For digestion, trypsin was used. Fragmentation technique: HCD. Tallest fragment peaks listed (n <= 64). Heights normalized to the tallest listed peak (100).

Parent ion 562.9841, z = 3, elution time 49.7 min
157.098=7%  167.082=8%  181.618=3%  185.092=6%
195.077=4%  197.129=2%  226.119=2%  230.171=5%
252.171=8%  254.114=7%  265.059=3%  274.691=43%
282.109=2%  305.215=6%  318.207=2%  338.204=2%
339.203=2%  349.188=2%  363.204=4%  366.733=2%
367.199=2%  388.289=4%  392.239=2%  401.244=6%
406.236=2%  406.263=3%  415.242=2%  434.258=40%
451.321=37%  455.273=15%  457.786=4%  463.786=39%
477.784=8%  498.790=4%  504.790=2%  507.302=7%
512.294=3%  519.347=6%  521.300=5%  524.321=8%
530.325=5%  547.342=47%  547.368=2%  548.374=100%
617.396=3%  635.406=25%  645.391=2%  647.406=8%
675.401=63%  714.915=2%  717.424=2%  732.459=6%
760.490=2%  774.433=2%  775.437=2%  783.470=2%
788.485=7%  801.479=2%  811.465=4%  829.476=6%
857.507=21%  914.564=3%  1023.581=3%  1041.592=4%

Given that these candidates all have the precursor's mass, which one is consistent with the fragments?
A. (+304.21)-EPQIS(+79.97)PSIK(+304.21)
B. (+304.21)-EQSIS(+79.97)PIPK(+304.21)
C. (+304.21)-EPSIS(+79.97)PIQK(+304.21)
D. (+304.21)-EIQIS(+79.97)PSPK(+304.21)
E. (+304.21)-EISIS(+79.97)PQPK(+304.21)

Choose D, (+304.21)-EIQIS(+79.97)PSPK(+304.21).

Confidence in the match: 99%
Labelled peaks: y1 (451.32), y2 (548.37), y2^2+ (274.69), y3 (635.41), y3^2+ (318.21), y4 (732.46), y4^2+ (366.73), b1 (434.26), b2 (547.34), b3 (675.40), b4 (788.49), y3-H2O (617.40), y5-H3PO4 (801.48), y5-H3PO4^2+ (401.24), y6-H3PO4 (914.56), y6-H3PO4^2+ (457.79), b5-H3PO4 (857.51), b7-H3PO4 (1041.59), a1 (406.26), a2 (519.35), a3 (647.41), a4 (760.49), parent-H3PO4^3+ (530.33), internal PS-CO (157.10), internal PS-H2O (167.08), internal PS (185.09), internal S(+79.97)P (265.06), tag ion (305.22)